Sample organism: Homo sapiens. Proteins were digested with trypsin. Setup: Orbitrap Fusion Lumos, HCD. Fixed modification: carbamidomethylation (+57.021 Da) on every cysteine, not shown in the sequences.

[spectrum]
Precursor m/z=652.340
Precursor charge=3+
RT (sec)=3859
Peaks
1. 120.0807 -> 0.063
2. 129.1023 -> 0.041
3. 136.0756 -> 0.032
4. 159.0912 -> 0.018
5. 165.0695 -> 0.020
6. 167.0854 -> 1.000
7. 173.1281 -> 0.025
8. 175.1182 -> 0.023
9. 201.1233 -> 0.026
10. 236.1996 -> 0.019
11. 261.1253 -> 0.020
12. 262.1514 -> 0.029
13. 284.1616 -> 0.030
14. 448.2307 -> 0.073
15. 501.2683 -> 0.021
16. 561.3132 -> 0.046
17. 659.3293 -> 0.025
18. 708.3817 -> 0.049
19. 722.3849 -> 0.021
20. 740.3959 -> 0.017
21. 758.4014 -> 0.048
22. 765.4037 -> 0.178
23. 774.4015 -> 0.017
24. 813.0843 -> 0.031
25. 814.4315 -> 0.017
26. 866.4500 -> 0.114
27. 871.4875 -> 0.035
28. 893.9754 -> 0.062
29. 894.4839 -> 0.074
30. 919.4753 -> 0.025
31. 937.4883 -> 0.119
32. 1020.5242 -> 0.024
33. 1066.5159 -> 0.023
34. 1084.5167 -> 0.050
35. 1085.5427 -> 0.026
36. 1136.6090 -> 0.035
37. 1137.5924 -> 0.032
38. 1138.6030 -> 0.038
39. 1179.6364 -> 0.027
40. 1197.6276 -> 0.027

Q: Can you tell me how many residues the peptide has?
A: It contains 18 residues.

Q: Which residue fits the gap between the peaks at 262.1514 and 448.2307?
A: The two peaks differ by 186.0793; this matches tryptophan (W), residue mass 186.0793.

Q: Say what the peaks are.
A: 175.12 -> y1 +R, 262.15 -> y2 +S, 448.23 -> y3 +W, 561.31 -> y4 +I, 708.38 -> y5 +F, 765.40 -> y6 +G, 866.45 -> y7 +T, 937.49 -> y8 +A, 1084.52 -> y9 +M[Oxidation], 201.12 -> b2 +LS, 501.27 -> b5 +TAQ, 659.33 -> b7 +SA, 758.40 -> b8 +V, 871.49 -> b9 +L, 919.48 -> y8-H2O, 1020.52 -> y9-CH4SO, 1066.52 -> y9-H2O, 284.16 -> b3-H2O, 740.40 -> b8-H2O, 173.13 -> a2, 261.13 -> LM[Oxidation] internal, 120.08 -> imm(F), 159.09 -> imm(W)

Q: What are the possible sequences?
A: LSTAQSAVLM[Oxidation]ATGFIWSR (prob. 0.99)

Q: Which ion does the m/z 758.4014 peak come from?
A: That peak, m/z 758.4014, is b8: the first 8 residues (LSTAQSAV), charge 1+.

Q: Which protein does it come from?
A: Mitochondrial pyruvate carrier 2 (MPC2, O95563), residues 67 to 84.

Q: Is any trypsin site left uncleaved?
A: None.